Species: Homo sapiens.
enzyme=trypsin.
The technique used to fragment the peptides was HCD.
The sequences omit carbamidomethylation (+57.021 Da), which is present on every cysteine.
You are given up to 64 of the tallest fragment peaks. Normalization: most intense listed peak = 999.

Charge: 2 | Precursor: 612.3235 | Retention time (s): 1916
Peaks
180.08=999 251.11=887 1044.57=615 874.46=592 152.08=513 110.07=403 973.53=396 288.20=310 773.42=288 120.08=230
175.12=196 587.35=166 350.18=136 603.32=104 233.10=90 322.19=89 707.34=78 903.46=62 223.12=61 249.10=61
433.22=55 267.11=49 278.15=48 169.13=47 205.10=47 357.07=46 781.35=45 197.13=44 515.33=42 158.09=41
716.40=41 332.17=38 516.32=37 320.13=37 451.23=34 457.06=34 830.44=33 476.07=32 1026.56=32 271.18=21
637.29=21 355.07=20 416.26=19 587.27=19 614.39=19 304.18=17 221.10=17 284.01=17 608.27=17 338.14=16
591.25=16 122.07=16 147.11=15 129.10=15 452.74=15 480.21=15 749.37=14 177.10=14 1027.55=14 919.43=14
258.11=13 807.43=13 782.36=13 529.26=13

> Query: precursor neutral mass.
1222.632 Da = 2 × (m/z − 1.00728).

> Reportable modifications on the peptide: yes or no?
Yep: acetylation on the N-terminus.

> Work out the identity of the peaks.
y1 (175.12), y2 (288.20), y4 (516.32), y5 (587.35), y6 (716.40), y7 (773.42), y8 (874.46), y9 (973.53), y10 (1044.57), b1 (180.08), b2 (251.11), b3 (350.18), b4 (451.23), b6 (637.29), y1-NH3 (158.09), y2-NH3 (271.18), y10-H2O (1026.56), y10-NH3 (1027.55), b2-H2O (233.10), b3-H2O (332.17), b4-H2O (433.22), a1 (152.08), a2 (223.12), a3 (322.19), parent-H2O^2+ (603.32), internal-GEA (258.11), imm H (110.07)

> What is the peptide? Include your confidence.
(+42.01)-HAVTGEAVELR
ID confidence: 99%

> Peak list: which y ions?
y1, y2, y4, y5, y6, y7, y8, y9 and y10.